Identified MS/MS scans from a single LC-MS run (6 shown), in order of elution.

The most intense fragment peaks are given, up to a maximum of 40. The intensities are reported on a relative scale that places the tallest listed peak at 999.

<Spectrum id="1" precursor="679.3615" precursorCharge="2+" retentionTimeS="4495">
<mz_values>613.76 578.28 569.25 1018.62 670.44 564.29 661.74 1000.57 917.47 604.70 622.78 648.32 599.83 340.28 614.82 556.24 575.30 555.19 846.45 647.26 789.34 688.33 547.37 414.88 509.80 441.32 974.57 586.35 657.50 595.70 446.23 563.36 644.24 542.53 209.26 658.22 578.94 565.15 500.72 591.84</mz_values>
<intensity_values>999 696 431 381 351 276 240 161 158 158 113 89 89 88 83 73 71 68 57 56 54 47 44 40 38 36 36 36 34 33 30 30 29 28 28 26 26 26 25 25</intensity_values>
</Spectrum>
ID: (+229.16)-SEEITGATHAL (prob. 0.99)
Molecular formula: C55[13C]4H97N14[15N]O21
Mass error: -0.3 ppm
Explained intensity: 61%
Backbone bonds with an ion: 9 of 10
Protein match: Transcriptional Coactivator p15 (PC4) (PAPYR_9737, A0ABQ8UD90)
Observed mass: 1356.708 Da
Residues whose order the peaks leave open: S1-E2
Assigned peaks: 613.76: b10++ | 578.28: b9++ | 569.25: y6+ | 1018.62: b8+ | 1000.57: b8-H2O+ | 917.47: b7+ | 340.28: y3+ | 575.30: b3+ | 846.45: b6+ | 789.34: b5+ | 688.33: b4+ | 547.37: a3+ | 441.32: y4+ | 446.23: b2+

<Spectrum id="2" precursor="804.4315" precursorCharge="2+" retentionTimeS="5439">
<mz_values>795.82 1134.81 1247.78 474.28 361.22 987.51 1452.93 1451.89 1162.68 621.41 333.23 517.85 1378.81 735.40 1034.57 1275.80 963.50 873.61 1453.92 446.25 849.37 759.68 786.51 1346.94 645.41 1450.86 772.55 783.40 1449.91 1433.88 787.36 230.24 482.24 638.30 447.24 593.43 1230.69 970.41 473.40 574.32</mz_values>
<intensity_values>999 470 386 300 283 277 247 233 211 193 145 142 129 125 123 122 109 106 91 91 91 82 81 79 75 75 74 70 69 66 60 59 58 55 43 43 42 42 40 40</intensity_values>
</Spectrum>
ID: (+229.16)-MLFNNNAQIASR (prob. 0.99)
Molecular formula: C66[13C]4H115N20[15N]O20S
Mass error: +2.0 ppm
Explained intensity: 75%
Backbone bonds with an ion: 11 of 11
Protein match: Amidohydrolase family protein (PAPYR_5732, A0ABQ8UP84)
Observed mass: 1606.848 Da
Residues whose order the peaks leave open: none
Assigned peaks: 795.82: p-H2O++ | 1134.81: y10+ | 1247.78: y11+ | 474.28: b2+ | 361.22: b1+ | 987.51: y9+ | 1162.68: b8+ | 621.41: b3+ | 333.23: y3+ or a1+ | 735.40: b4+ | 1034.57: b7+ | 1275.80: b9+ | 963.50: b6+ | 873.61: y8+ | 446.25: y4+ or a2+ | 849.37: b5+ | 759.68: y7+ | 1346.94: b10+ | 645.41: y6+ | 1433.88: b11+ | 593.43: a3+ | 1230.69: y11-NH3+ | 970.41: y9-NH3+ | 574.32: y5+

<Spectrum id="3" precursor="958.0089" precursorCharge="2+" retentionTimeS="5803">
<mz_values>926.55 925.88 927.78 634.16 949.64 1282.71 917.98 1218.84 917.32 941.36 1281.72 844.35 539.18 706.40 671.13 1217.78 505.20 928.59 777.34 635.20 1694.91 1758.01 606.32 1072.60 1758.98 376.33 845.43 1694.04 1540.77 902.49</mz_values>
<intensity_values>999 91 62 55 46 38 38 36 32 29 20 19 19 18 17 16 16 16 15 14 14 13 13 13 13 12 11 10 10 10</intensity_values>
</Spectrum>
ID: (+229.16)-SMGEPINM(+15.99)ASLYK(+229.16) (prob. 0.90)
Molecular formula: C78[13C]8H141N17[15N]2O25S2
Mass error: +1.9 ppm
Explained intensity: 11%
Backbone bonds with an ion: 4 of 12
Protein match: Membrane carrier 4 (PAPYR_9238, M4QWA2)
Observed mass: 1914.003 Da
Residues whose order the peaks leave open: S1-G3, P5-I6, N7-L11, Y12-K13
Assigned peaks: 634.16: b4+ | 941.36: b7-NH3+ | 1281.72: y9+ | 844.35: b6+ | 539.18: y2+ | 505.20: b3+ | 635.20: b4+ iso1 | 845.43: b6+ iso1

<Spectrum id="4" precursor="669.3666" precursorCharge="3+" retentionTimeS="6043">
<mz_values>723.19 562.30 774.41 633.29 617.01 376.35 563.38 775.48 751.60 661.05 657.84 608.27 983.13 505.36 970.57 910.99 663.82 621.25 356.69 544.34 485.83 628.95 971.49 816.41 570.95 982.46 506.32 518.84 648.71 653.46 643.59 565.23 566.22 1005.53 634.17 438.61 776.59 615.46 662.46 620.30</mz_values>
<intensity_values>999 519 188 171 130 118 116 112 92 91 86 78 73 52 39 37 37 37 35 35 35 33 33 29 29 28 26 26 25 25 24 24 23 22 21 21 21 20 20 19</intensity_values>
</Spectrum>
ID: (+229.16)-MQLTAPVC(+57.02)TNVGEK(+229.16) (prob. 0.99)
Molecular formula: C80[13C]8H150N20[15N]2O26S2
Mass error: +1.9 ppm
Explained intensity: 70%
Backbone bonds with an ion: 6 of 13
Protein match: protein-synthesizing GTPase (PAPYR_2584, A0ABQ8UPN2)
Observed mass: 2005.078 Da
Residues whose order the peaks leave open: M1-A5, P6-V7, C8-T9, N10-V11
Assigned peaks: 723.19: b11++ | 562.30: y3+ | 774.41: b5+ | 617.01: y9++ | 376.35: y1+ | 563.38: y3+ iso1 | 775.48: y5+ | 751.60: b12++ | 505.36: y2+ | 970.57: b7+ | 544.34: y3-H2O+ | 485.83: b7++ | 518.84: y7++ | 776.59: y5+ iso1

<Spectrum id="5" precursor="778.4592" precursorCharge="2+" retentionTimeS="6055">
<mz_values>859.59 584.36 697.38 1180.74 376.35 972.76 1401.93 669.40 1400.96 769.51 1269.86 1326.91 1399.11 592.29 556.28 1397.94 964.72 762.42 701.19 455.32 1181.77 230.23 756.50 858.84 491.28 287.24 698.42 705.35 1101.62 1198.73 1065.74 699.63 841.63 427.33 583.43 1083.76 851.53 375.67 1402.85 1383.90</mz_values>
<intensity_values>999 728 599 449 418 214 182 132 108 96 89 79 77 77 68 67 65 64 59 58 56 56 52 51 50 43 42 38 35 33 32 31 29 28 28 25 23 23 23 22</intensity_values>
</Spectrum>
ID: (+229.16)-GPAEIPGLTDK(+229.16) (prob. 0.99)
Molecular formula: C64[13C]8H120N14[15N]2O21
Mass error: +1.0 ppm
Explained intensity: 83%
Backbone bonds with an ion: 9 of 10
Protein match: 40S ribosomal protein S6 (PAPYR_10162, A0ABQ8UC79)
Observed mass: 1554.904 Da
Residues whose order the peaks leave open: P2-A3
Assigned peaks: 859.59: y6+ | 584.36: b4+ | 697.38: b5+ | 1180.74: b10+ | 376.35: y1+ | 972.76: y7+ | 669.40: a5+ | 769.51: p-H2O++ | 1269.86: y10+ | 592.29: y3+ | 556.28: a4+ | 964.72: b8+ | 762.42: y5+ | 455.32: b3+ | 1181.77: b10+ iso1 | 491.28: y2+ | 287.24: b1+ | 698.42: b5+ iso1 | 705.35: y4+ | 1101.62: y8+ | 1065.74: b9+ | 841.63: y6-H2O+ | 427.33: a3+ | 1083.76: y8-H2O+ | 851.53: b7+

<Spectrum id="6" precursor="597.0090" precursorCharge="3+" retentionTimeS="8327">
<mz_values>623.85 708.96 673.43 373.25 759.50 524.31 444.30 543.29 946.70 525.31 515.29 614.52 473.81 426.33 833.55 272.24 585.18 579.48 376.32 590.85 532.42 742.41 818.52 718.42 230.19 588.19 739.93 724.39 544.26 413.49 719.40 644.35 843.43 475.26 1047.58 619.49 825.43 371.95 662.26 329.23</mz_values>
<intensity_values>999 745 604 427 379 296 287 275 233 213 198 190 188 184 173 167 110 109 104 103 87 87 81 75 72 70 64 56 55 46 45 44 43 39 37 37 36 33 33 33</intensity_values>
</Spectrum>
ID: (+229.16)-FELVDITQAVATPR (prob. 0.99)
Molecular formula: C78[13C]4H134N19[15N]O24
Mass error: +3.8 ppm
Explained intensity: 85%
Backbone bonds with an ion: 10 of 13
Observed mass: 1788.005 Da
Residues whose order the peaks leave open: F1-L3, P13-R14
Assigned peaks: 623.85: b9++ | 708.96: b11++ | 673.43: b10++ | 373.25: y3+ | 759.50: b12++ | 524.31: b7++ | 444.30: y4+ | 543.29: y5+ | 946.70: b6+ | 515.29: b7-H2O++ | 614.52: y6+ | 473.81: b6++ | 426.33: y4-H2O+ | 833.55: b5+ | 272.24: y2+ | 579.48: b8-H2O++ | 742.41: y7+ | 718.42: b4+ | 724.39: y7-H2O+ | 544.26: y5+ iso1 | 413.49: y8-H2O++ | 719.40: b4+ iso1 | 843.43: y8+ | 1047.58: b7+ | 619.49: b3+ | 825.43: y8-H2O+ | 371.95: y7++

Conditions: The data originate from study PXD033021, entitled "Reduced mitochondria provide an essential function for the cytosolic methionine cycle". Sample species: Paratrimastix pyriformis. The study maps the subcellular proteome of the free-living anaerobic flagellate Paratrimastix pyriformis, which has reduced mitochondria, using LOPIT. Differential centrifugation fractions were TMT-labelled, pooled into one multiplex and split into high-pH reversed-phase fractions, to assign proteins to organelles including those of one-carbon folate metabolism. The protease used was trypsin. Fragmentation: CID; instrument: Orbitrap Fusion. The fragment scans are low resolution (about ±0.5 m/z).